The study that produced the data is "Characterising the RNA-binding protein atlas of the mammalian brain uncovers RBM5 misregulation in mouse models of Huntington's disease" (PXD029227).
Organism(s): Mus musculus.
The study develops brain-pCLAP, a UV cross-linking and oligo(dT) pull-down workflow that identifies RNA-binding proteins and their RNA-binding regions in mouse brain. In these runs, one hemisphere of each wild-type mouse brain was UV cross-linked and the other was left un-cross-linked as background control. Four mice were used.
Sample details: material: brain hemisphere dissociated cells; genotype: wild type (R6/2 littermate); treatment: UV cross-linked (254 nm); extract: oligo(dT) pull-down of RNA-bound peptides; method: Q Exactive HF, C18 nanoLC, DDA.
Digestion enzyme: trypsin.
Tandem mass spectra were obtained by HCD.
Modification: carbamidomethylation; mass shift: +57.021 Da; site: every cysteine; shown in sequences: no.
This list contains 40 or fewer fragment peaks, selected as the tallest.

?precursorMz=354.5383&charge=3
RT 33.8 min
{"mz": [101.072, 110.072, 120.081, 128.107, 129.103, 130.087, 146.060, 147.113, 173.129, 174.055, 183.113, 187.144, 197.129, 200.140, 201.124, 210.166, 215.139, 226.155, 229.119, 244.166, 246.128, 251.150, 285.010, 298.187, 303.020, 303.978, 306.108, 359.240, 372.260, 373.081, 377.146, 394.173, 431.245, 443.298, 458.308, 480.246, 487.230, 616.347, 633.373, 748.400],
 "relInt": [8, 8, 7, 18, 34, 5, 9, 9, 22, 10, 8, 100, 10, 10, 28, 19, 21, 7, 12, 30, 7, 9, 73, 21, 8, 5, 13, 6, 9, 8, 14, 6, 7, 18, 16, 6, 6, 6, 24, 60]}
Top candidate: VTLDW(+3.99)AKPK
P(correct): 90%
Could also be: none
Precursor mass error: +1.3 ppm; Source protein: Nucleolin (Ncl, P09405); Position in protein: 637-645; Species: Mus musculus
Peak identities: 748.400 [y6] | 129.103 [y1-H2O] | 244.166 [y2] | 201.124 [b2] | 633.373 [y5] | 173.129 [a2] | 443.298 [y4] | 377.146 [int(DW(+3.99)A)] | 147.113 [y1] | 372.260 [y3] | 183.113 [b2-H2O] | 226.155 [y2-H2O] | 431.245 [y7(2+)] | 616.347 [y5-NH3] | 130.087 [y1-NH3]